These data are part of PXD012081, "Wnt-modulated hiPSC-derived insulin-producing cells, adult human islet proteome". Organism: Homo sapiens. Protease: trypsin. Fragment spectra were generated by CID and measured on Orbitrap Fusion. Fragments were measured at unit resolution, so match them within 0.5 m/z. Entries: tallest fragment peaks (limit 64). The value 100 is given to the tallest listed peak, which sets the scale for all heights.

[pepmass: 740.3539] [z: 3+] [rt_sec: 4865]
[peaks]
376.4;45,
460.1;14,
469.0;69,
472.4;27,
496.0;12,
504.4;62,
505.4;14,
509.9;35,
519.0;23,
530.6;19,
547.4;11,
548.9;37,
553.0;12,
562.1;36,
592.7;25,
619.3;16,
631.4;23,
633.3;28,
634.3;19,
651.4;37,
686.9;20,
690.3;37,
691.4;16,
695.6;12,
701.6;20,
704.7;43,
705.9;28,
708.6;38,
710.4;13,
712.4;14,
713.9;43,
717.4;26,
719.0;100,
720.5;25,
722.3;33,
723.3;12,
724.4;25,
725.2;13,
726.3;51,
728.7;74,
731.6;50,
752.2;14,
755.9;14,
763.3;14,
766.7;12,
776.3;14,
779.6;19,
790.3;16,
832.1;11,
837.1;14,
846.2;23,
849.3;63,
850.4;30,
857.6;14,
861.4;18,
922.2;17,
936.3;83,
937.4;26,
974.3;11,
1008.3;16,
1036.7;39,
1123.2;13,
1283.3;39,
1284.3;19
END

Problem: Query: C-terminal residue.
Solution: Lysine (K)

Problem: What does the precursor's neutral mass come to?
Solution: That works out to 2218.040 Da: (m/z − 1.00728) × 3.

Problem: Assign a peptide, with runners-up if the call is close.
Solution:
  (tmt)-VC(cam)C(cam)GGSWSC(cam)PSTFQK(tmt) (confidence 0.99)

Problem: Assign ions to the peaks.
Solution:
mz,ion
376.4,y1
469.0,y6²⁺
504.4,y2
505.4,y2 13C
509.9,b7-H2O²⁺
519.0,b7²⁺
548.9,y7²⁺
562.1,b8²⁺
592.7,y8²⁺
633.3,b9-H2O²⁺ or y3-H2O
651.4,y3
728.7,y10²⁺
763.3,b5
849.3,b13-H2O²⁺
936.3,y6
937.4,y6 13C

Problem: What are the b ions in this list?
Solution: b5, b7 and b8.